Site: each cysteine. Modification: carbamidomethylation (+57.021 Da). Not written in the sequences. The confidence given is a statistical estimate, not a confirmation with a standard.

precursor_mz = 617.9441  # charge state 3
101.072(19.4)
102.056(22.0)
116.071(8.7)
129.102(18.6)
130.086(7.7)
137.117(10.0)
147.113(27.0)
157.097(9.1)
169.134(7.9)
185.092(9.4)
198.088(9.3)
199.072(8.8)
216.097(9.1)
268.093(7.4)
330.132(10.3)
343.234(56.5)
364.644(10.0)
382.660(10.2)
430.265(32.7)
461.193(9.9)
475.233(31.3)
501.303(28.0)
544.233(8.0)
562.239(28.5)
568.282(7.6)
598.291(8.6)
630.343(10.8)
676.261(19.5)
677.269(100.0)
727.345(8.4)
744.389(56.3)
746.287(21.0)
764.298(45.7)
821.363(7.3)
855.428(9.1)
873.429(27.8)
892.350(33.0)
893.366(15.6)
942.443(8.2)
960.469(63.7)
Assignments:
ion	m/z
y1	147.113
y3	343.234
y4	430.265
y5	501.303
y6	630.343
y7	744.389
y8	873.429
y9	960.469
b4	461.193
b5	562.239
b6	677.269
b7	764.298
b8	892.350
b12++	676.261
y1-H2O	129.102
y1-NH3	130.086
y8-H2O	855.428
y9-H2O	942.443
b5-H2O	544.233
b6-H2O++	330.132
b7-H2O	746.287
SP-CO internal	157.097
SP internal	185.092
SQ-H2O internal	198.088
SQ internal	216.097
imm. Q	101.072
imm. E	102.056
Candidates:
1. RSCGTDSQSENEASPVK	99%
Modified residues: only the fixed ones
Elemental formula: C71H118N24O32S
Theoretical neutral mass: 1850.8065 Da
Matched intensity: 83%
Organism: Homo sapiens
Order taken from the database: R1-G4, P15-V16

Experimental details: The material is from Homo sapiens. Sample conditions: material: cultured cells; method: SILAC triplex (light, medium, heavy), Q Exactive HCD DDA; mixed cell types: embryonic stem cells, embryonic stem cell-derived MSC, bone marrow-derived MSC; extract: nuclear protein fraction; fraction: 2. Protein digestion was performed with trypsin. The method of fragmentation was HCD.